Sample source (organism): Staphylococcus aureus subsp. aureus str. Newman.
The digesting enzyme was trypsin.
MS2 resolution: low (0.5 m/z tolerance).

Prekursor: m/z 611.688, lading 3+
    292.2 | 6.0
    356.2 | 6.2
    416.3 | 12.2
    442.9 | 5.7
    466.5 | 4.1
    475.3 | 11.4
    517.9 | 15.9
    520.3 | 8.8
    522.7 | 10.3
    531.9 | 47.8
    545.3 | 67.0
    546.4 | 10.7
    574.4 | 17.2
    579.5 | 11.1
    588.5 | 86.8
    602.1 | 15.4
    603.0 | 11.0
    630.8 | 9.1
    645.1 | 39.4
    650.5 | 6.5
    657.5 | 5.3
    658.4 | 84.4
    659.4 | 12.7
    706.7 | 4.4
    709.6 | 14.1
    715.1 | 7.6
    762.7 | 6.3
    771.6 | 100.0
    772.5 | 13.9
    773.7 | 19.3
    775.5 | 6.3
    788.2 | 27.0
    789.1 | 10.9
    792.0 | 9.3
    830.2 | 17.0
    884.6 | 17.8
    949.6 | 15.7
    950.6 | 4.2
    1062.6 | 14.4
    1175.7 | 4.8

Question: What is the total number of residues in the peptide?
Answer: 15 residues in total.

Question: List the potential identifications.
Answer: YKLDKDSVILLEQIR
Probability correct: 0.99

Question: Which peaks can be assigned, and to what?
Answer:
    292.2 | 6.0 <b(2)>
    356.2 | 6.2 <unassigned>
    416.3 | 12.2 <y(3)>
    442.9 | 5.7 <y(7)(2+)>
    466.5 | 4.1 <b(8)-H2O(2+)>
    475.3 | 11.4 <b(8)(2+)>
    517.9 | 15.9 <unassigned>
    520.3 | 8.8 <b(4)>
    522.7 | 10.3 <unassigned>
    531.9 | 47.8 <b(9)(2+)>
    545.3 | 67.0 <y(4)>
    546.4 | 10.7 <y(4)+i>
    574.4 | 17.2 <unassigned>
    579.5 | 11.1 <b(10)-H2O(2+)>
    588.5 | 86.8 <b(10)(2+)>
    602.1 | 15.4 <unassigned>
    603.0 | 11.0 <unassigned>
    630.8 | 9.1 <unassigned>
    645.1 | 39.4 <b(11)(2+)>
    650.5 | 6.5 <unassigned>
    657.5 | 5.3 <y(11)(2+)>
    658.4 | 84.4 <y(5)>
    659.4 | 12.7 <y(5)+i>
    706.7 | 4.4 <unassigned>
    709.6 | 14.1 <b(12)(2+)>
    715.1 | 7.6 <y(12)(2+)>
    762.7 | 6.3 <y(13)-H2O(2+)>
    771.6 | 100.0 <y(6)>
    772.5 | 13.9 <y(6)+i>
    773.7 | 19.3 <b(13)(2+)>
    775.5 | 6.3 <unassigned>
    788.2 | 27.0 <unassigned>
    789.1 | 10.9 <unassigned>
    792.0 | 9.3 <unassigned>
    830.2 | 17.0 <b(14)(2+)>
    884.6 | 17.8 <y(7)>
    949.6 | 15.7 <b(8)>
    950.6 | 4.2 <b(8)+i>
    1062.6 | 14.4 <b(9)>
    1175.7 | 4.8 <b(10)>

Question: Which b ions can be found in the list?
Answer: b2, b4, b8, b9, b10, b11, b12, b13 and b14.

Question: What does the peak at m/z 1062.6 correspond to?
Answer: Identity of m/z 1062.6: b(9) - the first 9 residues (YKLDKDSVI), charge 1+.

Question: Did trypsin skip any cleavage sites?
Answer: Cleavage was missed after K2 and K5, for a total of 2.